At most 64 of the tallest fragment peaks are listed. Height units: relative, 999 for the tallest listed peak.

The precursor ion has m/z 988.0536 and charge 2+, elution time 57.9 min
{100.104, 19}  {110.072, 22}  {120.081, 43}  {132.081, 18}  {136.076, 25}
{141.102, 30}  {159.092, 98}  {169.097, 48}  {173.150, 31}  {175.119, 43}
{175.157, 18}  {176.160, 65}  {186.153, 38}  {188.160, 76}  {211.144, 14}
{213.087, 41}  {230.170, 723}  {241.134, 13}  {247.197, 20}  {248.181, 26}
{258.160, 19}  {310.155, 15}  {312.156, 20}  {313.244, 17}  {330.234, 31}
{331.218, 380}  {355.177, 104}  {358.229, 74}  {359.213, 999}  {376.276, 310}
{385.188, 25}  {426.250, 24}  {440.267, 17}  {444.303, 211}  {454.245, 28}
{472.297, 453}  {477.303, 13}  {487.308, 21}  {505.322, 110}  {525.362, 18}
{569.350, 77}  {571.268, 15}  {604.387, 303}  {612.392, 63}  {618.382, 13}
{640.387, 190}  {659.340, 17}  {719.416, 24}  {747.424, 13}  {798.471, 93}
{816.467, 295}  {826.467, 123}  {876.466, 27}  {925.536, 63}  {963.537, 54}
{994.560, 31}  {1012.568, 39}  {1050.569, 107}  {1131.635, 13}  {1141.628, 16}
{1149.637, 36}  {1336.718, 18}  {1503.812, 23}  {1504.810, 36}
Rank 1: [TMT6plex]-ELPAWVSFPDVEK[TMT6plex]
Estimated confidence: 99%
Formula: C88[13C]8H145N17[15N]2O25 | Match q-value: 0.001 | Precursor neutral mass: 1974.093 Da | Residues whose order the peaks leave open: none
Ions assigned: 359.213 (b1), 230.170 (intact tag), 472.297 (b2), 331.218 (a1), 376.276 (y1), 604.387 (y3), 816.467 (y5), 444.303 (a2), 640.387 (b4), 826.467 (b5), 505.322 (y2), 1050.569 (y7), 355.177 (int. PAW), 159.092 (imm W), 798.471 (a5), 569.350 (b3), 612.392 (a4), 925.536 (b6), 963.537 (y6), 169.097 (int. PA), 120.081 (imm F), 213.087 (int. PD), 1012.568 (b7), 1149.637 (y8), 1504.810 (y11 M+1), 994.560 (b7-H2O), 141.102 (int. PA-CO), 454.245 (int. PAWV), 719.416 (y4), 1503.812 (y11), 487.308 (y2-H2O), 312.156 (int. PDV), 1141.628 (b8-H2O), 211.144 (int. LP), 1131.635 (y8-H2O)

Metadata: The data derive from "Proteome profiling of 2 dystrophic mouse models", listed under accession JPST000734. The sample was prepared from Mus musculus. Experimental condition: strain: C57BL/6 background; material: tibialis anterior muscle; health: mixed: healthy and Duchenne muscular dystrophy models; multiplexed genotypes: wild type, mdx, mdx52 (3 mice each); fraction: IEF fraction 26. Proteins were digested with trypsin. Setup: Q Exactive, HCD.